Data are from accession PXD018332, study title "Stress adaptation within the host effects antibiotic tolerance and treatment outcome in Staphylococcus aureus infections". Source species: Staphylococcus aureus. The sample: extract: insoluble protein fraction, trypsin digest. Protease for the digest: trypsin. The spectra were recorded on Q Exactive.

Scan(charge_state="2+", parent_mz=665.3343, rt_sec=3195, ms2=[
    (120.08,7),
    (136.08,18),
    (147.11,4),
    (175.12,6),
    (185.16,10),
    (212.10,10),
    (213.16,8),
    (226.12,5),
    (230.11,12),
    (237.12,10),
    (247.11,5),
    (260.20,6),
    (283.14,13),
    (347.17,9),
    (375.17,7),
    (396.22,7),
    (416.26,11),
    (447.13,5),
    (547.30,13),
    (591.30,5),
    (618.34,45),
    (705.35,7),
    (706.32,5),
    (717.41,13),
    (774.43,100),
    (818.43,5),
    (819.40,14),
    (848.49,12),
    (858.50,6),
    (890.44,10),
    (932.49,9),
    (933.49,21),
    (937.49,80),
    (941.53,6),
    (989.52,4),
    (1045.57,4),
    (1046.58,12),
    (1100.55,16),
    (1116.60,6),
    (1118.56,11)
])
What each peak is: 175.12 y1 +R; 416.26 y4 +GLA; 547.30 y5 +M; 618.34 y6 +A; 717.41 y7 +V; 774.43 y8 +G; 937.49 y9 +Y; 1100.55 y10 +Y; 230.11 b3 +GAT; 212.10 b3-H2O; 375.17 b4-H2O; 136.08 Imm-Y
Candidates:
#1 GATYYGVAMGLAR [confident]
Mods: none
Formula: C59H92N16O17S
Calculated mass: 1328.6547 Da
Matched intensity: 59%
From protein: L-lactate dehydrogenase 1 (ldh1, P65255)
Position in protein: 230-242
Observed mass: 1328.654 Da
Order taken from the database: G1-T3, G10-A12